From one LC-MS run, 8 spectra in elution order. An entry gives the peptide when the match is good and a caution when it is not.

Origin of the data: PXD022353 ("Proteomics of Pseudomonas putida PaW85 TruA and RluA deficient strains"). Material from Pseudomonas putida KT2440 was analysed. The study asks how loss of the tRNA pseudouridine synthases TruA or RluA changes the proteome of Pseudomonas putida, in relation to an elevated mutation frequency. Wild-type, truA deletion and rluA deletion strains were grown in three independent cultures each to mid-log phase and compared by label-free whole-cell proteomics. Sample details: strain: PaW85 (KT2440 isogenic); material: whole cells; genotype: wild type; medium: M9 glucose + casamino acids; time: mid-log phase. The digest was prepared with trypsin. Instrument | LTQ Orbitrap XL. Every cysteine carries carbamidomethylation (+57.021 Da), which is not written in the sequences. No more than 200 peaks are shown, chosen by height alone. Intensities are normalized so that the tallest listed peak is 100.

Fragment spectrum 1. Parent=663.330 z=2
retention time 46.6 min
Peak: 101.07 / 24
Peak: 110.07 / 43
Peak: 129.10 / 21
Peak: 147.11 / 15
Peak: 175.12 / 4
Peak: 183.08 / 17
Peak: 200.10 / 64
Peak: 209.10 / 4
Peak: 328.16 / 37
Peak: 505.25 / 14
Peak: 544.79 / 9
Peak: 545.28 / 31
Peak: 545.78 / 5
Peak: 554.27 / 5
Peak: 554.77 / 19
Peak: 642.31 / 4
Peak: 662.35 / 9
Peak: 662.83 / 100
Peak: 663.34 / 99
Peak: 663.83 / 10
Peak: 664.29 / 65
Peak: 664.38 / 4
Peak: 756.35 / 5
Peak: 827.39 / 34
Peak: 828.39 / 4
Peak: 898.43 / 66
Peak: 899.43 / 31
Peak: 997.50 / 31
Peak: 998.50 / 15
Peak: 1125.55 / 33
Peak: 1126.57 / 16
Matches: {"AQQVAANHGWSR isolated at M+1": "near certain, 99%"}
Formula: C56H85N21O17 | Calculated monoisotopic mass: 1323.6432 Da | Observed mass: 1324.645 Da (M+1 peak)
Fragment ions: 175.12: y1, 505.25: y4, 642.31: y5, 756.35: y6, 827.39: y7, 898.43: y8, 997.50: y9, 1125.55: y10, 200.10: b2, 328.16: b3, 554.27: y10-H2O²⁺, 554.77: y10-NH3²⁺, 183.08: b2-NH3, 662.83: p²⁺, 101.07: immonium Q, 110.07: immonium H, 899.43: y8 13C, 998.50: y9 13C

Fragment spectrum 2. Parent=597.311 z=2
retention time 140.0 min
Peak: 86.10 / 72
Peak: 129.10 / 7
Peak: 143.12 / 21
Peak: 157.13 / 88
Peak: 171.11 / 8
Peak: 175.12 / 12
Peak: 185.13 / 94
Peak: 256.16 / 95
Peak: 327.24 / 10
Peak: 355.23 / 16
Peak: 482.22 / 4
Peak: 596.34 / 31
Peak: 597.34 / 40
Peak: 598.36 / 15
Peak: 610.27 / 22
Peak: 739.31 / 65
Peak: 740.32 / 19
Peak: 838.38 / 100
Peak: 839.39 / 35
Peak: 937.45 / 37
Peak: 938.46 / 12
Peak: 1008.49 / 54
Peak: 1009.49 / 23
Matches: {"ALAVVEQFCR isolated at M+1": "near certain, 99%"}
Formula: C52H85N15O15S | Calculated monoisotopic mass: 1191.6070 Da | Observed mass: 1192.607 Da (M+1 peak)
Fragment ions: 175.12: y1, 482.22: y3, 610.27: y4, 739.31: y5, 838.38: y6, 937.45: y7, 1008.49: y8, 185.13: b2, 256.16: b3, 355.23: b4, 157.13: a2, 327.24: a4, 143.12: internal-AV-CO, 171.11: internal-AV, 86.10: immonium L/I, 740.32: y5 13C, 839.39: y6 13C, 938.46: y7 13C, 1009.49: y8 13C

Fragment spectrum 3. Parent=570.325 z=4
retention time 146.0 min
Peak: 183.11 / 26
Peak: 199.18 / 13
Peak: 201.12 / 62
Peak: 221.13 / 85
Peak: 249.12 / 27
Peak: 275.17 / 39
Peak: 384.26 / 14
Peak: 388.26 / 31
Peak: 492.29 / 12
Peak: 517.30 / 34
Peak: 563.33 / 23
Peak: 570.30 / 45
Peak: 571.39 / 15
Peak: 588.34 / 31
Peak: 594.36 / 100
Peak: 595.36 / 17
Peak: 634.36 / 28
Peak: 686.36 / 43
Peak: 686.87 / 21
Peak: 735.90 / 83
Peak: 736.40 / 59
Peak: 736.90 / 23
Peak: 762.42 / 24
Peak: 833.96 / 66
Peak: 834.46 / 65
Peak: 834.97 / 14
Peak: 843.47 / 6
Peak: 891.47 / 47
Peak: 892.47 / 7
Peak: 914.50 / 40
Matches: {"EVGVKVPVVVRLEGNN[+0.9840]AELGAK": "toss-up, 50%", "EVGVKVPVVVRLEGN[+0.9840]NAELGAK": "long shot, 35%"}
Too few site-determining ions to place the modification firmly.
Observed mass: 2277.271 Da
Fragment ions, taking the likeliest candidate: 275.17: y3, 388.26: y4, 517.30: y5, 588.34: y6, 686.36: y13²⁺, 735.90: y14²⁺, 833.96: y16²⁺, 594.36: b6-H2O, 201.12: a2, 384.26: internal-VGVK, 595.36: b6-H2O 13C, 686.87: y13²⁺ 13C, 736.40: y14²⁺ 13C, 736.90: y14²⁺ 13C2, 834.46: y16²⁺ 13C

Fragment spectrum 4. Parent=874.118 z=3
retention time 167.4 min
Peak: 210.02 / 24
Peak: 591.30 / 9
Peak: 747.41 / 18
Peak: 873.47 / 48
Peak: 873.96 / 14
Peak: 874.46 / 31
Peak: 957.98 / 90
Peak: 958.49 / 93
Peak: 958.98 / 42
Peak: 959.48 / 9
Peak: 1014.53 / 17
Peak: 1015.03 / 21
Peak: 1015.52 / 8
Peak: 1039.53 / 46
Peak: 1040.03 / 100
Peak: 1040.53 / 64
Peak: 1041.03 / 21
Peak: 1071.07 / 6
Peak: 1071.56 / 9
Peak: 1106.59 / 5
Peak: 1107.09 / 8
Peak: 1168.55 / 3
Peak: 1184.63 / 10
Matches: {"GAMFALLPGGSHLNPHRDPFAGSLR isolated at M+2": "toss-up, 60%"}
Observed mass: 2619.332 Da (M+2 peak)
Fragment ions: 747.41: y7, 957.98: y18²⁺, 1014.53: y19²⁺, 1071.07: y20²⁺, 1106.59: y21²⁺, 591.30: b6, 958.49: y18²⁺ 13C, 958.98: y18²⁺ 13C2, 959.48: y18²⁺ 13C3, 1015.03: y19²⁺ 13C, 1015.52: y19²⁺ 13C2, 1107.09: y21²⁺ 13C

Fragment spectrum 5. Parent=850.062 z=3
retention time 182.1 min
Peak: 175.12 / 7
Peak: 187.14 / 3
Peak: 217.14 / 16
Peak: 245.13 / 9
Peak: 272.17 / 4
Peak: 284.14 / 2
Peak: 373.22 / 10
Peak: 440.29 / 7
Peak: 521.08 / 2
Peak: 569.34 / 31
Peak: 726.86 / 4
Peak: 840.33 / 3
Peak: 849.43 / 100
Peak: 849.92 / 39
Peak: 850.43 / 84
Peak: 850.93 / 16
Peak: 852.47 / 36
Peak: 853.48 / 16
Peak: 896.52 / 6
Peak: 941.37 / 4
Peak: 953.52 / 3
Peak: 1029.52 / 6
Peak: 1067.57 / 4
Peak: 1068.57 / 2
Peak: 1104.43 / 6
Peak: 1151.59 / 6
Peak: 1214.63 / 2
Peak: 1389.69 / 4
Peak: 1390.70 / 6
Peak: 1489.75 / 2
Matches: {"HEGDQSWTYTQFNTPWPVTPR isolated at M+1": "near certain, 99%"}
Formula: C116H159N31O35 | Calculated monoisotopic mass: 2546.1615 Da | Observed mass: 2547.164 Da (M+1 peak)
Fragment ions: 175.12: y1, 272.17: y2, 373.22: y3, 569.34: y5, 852.47: y7, 953.52: y8, 1067.57: y9, 1214.63: y10, 840.33: b7, 941.37: b8, 1104.43: b9, 284.14: internal-PW, 853.48: y7 13C, 1068.57: y9 13C

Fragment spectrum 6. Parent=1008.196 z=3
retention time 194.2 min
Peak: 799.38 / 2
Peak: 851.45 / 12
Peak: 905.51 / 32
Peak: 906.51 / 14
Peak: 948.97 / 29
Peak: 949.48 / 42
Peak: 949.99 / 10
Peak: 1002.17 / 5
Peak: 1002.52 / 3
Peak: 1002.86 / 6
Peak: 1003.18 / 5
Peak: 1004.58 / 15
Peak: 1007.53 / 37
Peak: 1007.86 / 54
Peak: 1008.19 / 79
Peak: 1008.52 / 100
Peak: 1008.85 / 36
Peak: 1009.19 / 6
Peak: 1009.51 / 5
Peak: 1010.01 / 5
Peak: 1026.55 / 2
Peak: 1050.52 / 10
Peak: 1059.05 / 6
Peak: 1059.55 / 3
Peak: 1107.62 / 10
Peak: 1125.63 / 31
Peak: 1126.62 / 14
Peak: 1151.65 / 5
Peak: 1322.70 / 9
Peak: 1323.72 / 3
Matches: {"LELDGRDVKVPGYEQGNFVGPTLFSGVK isolated at M+1": "very likely, 90%"}
Formula: C137H213N35O42 | Calculated monoisotopic mass: 3020.5607 Da | Observed mass: 3021.566 Da (M+1 peak)
Fragment ions: 905.51: y9, 1004.58: y10, 1151.65: y11, 1322.70: y13, 948.97: y18²⁺, 799.38: b7, 1026.55: b9, 1125.63: b10, 1059.05: b19²⁺, 1107.62: b10-H2O, 1050.52: b19-NH3²⁺, 1002.17: p-NH3³⁺, 1007.86: p³⁺, 906.51: y9 13C, 949.48: y18²⁺ 13C, 1008.19: p³⁺ 13C, 1008.52: p³⁺ 13C2, 1008.85: p³⁺ 13C3, 1059.55: b19²⁺ 13C, 1126.62: b10 13C, 1323.72: y13 13C

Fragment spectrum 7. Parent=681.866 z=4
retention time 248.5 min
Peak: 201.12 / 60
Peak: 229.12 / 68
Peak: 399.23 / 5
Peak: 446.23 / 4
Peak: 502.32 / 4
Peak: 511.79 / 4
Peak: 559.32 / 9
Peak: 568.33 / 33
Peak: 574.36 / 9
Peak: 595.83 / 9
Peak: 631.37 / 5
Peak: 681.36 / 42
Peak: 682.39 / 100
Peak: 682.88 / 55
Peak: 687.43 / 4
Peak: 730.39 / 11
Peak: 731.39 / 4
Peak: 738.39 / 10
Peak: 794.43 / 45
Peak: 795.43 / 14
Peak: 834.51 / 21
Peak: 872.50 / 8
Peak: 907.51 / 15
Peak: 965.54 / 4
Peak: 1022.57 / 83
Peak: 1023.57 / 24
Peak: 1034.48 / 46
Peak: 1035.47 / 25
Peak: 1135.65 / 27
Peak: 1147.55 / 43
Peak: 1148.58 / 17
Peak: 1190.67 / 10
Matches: {"LEREYDLDLITTAPSVIYELELK isolated at M+1": "toss-up, 45%", "LEREYDLDLITTAPSVIYEIELK isolated at M+1": "toss-up, 45%"}
Mass alone cannot separate the I and L versions.
Observed mass: 2723.435 Da (M+1 peak)
Fragment ions, taking the likeliest candidate: 502.32: y4, 631.37: y5, 794.43: y6, 907.51: y7, 1190.67: y10, 595.83: y10²⁺, 399.23: b3, 1034.48: b8, 1147.55: b9, 795.43: y6 13C, 1035.47: b8 13C

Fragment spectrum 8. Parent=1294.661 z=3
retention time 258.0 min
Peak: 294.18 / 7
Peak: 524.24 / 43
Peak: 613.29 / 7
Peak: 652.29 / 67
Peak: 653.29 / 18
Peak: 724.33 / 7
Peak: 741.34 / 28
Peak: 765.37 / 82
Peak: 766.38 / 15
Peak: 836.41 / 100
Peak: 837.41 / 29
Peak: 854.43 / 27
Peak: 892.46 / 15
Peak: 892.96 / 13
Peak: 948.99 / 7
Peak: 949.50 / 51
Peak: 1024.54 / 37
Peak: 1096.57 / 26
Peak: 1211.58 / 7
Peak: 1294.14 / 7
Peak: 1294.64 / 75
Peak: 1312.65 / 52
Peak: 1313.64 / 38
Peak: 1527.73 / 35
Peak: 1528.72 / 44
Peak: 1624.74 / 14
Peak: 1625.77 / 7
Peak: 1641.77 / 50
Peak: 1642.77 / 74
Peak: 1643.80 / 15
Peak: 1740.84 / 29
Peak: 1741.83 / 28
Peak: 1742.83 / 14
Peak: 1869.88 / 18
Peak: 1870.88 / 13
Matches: {"AGNVAAEGAIAVKTDGTSAVLLEVNSQTDFLALQDDFK isolated at M+3": "near certain, 99%"}
Formula: C169H272N44O60 | Calculated monoisotopic mass: 3877.9585 Da | Observed mass: 3880.961 Da (M+3 peak)
Fragment ions: 294.18: y2, 524.24: y4, 652.29: y5, 765.37: y6, 836.41: y7, 949.50: y8, 1096.57: y9, 1211.58: y10, 1312.65: y11, 1527.73: y13, 1641.77: y14, 1740.84: y15, 1869.88: y16, 1313.64: y24²⁺, 613.29: b7, 741.34: b9, 854.43: b10, 1024.54: b12, 892.46: b20²⁺, 948.99: b21²⁺, 1624.74: y14-NH3, 724.33: b9-NH3, 653.29: y5 13C, 766.38: y6 13C, 837.41: y7 13C, 892.96: b20²⁺ 13C, 1528.72: y13 13C, 1642.77: y14 13C, 1741.83: y15 13C, 1742.83: y15 13C2, 1870.88: y16 13C